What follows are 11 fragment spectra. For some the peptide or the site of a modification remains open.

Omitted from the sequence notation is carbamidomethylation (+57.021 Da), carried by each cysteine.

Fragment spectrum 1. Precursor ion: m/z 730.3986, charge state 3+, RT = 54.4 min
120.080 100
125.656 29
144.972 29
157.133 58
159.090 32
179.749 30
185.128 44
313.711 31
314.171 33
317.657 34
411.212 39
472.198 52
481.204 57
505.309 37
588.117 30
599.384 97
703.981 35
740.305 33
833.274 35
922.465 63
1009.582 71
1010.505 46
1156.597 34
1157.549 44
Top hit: AIELSQAPGPSEPAEIPLLTR
Conf.: 60%
Interpreted peaks: 599.38: y5+, 157.13: a2+, 185.13: b2+, 505.31: y9++, 314.17: b3+

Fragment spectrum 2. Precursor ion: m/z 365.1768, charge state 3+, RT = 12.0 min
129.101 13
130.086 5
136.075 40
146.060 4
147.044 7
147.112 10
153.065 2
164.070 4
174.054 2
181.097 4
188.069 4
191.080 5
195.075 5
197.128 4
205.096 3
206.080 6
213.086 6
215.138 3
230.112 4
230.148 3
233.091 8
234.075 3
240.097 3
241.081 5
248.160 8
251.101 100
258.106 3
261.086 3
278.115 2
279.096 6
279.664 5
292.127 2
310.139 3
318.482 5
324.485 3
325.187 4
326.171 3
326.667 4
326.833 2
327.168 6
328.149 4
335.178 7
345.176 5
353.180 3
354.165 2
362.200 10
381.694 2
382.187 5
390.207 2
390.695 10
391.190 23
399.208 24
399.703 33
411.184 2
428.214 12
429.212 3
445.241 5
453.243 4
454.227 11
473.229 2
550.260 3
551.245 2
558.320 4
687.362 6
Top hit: unidentified

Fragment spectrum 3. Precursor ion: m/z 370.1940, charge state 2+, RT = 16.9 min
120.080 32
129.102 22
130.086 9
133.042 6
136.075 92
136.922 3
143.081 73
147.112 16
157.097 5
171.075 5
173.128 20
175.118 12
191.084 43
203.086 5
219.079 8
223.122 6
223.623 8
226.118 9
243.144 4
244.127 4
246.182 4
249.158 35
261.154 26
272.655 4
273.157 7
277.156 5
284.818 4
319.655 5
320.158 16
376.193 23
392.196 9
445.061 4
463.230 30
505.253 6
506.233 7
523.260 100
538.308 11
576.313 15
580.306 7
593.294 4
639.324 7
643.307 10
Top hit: no confident match

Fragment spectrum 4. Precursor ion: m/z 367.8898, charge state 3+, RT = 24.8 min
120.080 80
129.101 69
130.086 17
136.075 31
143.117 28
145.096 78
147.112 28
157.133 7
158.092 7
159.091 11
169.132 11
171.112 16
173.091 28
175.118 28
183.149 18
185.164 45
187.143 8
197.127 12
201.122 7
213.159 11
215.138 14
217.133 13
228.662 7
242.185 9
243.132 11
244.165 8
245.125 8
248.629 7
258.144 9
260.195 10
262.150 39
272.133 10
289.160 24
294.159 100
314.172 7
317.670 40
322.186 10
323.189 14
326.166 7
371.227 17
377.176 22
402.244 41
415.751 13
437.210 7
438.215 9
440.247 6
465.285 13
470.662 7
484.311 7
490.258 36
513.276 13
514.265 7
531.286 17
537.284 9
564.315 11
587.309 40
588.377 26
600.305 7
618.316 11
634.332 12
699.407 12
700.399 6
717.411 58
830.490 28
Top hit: TAVIEALKEK
Conf.: 85%
Protein's organism: Caenorhabditis elegans
Interpreted peaks: 145.10: a2+, 129.10: y1-H2O+, 717.41: y6+, 830.49: y7+, 173.09: b2+, 147.11: y1+, 588.38: y5+, 371.23: int LKE, 130.09: y1-NH3+, 465.29: y8++, 415.75: y7++, 699.41: y6-H2O+, 258.14: y2-H2O+, 244.17: a3+

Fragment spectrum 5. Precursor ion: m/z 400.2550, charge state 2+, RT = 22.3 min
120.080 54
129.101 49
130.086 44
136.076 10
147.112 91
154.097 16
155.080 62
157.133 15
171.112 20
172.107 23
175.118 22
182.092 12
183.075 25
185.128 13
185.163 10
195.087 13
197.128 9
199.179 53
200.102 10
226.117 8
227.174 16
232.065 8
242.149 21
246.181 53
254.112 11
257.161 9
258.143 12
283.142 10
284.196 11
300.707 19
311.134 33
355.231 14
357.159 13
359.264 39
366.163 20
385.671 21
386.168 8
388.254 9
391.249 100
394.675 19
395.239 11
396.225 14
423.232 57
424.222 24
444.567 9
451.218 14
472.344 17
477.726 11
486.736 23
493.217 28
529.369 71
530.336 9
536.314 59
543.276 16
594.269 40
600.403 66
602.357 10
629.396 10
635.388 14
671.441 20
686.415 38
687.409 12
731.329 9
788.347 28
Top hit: QAAGLIVK
Conf.: 99%
Protein's organism: Caenorhabditis elegans
Interpreted peaks: 391.25: prec-H2O++, 147.11: y1+, 529.37: y5+, 600.40: y6+, 536.31: b6-H2O+, 423.23: b5-H2O+, 199.18: int LI-CO, 246.18: y2+, 129.10: y1-H2O+, 130.09: y1-NH3+, 359.26: y3+, 311.13: b4-NH3+, 183.08: b2-NH3+, 424.22: b5-NH3+, 172.11: a2+, 242.15: int AGL, 171.11: int GL, 671.44: y7+, 300.71: y6++, 472.34: y4+, 227.17: int LI, 635.39: b7-H2O+, 355.23: int AGLI, 182.09: b2-H2O+, 284.20: int GLI, 254.11: b3-NH3+, 200.10: b2+

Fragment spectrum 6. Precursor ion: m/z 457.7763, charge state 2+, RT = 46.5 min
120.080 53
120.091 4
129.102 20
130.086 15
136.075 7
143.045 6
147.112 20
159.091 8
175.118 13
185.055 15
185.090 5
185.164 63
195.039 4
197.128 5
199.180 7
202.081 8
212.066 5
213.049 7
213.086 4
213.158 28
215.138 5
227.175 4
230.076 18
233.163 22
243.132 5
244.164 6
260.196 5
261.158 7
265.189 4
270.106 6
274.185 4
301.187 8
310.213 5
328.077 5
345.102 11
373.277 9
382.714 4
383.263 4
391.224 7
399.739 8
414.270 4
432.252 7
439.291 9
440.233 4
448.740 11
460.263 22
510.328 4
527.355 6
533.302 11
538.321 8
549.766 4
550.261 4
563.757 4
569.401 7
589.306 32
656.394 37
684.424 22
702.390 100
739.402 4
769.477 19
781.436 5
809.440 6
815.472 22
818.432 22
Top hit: VLLEWVR
Conf.: 95%
Protein's organism: Caenorhabditis elegans
Interpreted peaks: 702.39: y5+, 185.16: a2+, 589.31: y4+, 213.16: b2+, 460.26: y3+, 815.47: y6+, 175.12: y1+, 159.09: W immonium, 274.19: y2+

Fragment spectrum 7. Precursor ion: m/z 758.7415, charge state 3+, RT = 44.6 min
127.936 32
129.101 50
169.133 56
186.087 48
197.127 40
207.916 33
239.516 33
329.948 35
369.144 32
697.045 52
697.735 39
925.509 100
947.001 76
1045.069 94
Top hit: no confident match

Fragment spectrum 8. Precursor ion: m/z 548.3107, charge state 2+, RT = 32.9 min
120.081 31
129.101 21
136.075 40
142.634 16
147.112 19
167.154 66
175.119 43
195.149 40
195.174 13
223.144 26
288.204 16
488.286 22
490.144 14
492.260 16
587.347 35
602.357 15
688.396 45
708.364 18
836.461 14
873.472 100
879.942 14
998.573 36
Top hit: none found

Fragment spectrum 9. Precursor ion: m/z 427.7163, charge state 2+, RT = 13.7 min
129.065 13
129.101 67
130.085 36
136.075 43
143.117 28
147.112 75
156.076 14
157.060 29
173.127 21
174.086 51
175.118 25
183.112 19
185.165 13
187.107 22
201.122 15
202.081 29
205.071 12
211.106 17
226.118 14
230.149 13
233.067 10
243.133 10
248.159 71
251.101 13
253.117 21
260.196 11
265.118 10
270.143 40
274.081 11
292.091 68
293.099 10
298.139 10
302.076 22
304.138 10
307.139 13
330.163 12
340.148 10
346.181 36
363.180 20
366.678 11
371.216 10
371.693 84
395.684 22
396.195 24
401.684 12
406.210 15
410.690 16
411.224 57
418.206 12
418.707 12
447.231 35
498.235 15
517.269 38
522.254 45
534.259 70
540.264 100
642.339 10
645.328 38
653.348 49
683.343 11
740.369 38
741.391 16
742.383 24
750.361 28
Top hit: NSLEYTK
Conf.: 98%
Protein's organism: Caenorhabditis elegans
Interpreted peaks: 540.26: y4+, 147.11: y1+, 248.16: y2+, 129.10: y1-H2O+, 411.22: y3+, 174.09: a2+, 653.35: y5+, 522.25: y4-H2O+, 136.08: Y immonium, 130.09: y1-NH3+, 202.08: b2+, 230.15: y2-H2O+, 330.16: int SLE, 418.71: prec-H2O++, 298.14: b3-NH3+

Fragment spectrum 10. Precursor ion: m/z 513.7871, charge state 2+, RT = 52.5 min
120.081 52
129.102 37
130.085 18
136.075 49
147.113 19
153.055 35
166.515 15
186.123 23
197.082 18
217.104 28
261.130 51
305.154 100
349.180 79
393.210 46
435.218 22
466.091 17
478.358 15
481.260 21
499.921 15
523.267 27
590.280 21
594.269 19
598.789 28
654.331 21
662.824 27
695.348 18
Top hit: no peptide assigned

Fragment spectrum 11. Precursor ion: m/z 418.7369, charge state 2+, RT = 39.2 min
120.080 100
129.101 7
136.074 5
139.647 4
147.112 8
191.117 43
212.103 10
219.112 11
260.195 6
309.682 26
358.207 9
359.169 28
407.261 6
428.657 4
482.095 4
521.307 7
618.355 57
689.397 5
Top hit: FAPNFLK
Conf.: 95%
Protein's organism: Caenorhabditis elegans
Interpreted peaks: 120.08: F immonium, 618.36: y5+, 191.12: a2+, 359.17: int PNF, 309.68: y5++, 219.11: b2+, 212.10: int PN, 147.11: y1+, 129.10: y1-H2O+, 521.31: y4+, 407.26: y3+, 260.20: y2+, 689.40: y6+

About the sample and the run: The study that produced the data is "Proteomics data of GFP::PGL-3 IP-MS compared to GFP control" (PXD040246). The sample material stems from Caenorhabditis elegans. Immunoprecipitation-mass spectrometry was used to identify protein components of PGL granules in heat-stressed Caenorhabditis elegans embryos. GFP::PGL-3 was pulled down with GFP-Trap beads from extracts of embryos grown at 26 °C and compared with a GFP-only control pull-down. The sample: material: embryos; treatment: heat stress (26 °C); extract: GFP-Trap immunoprecipitation. Digested with trypsin. Instrument = Orbitrap Exploris 480; fragmentation = HCD.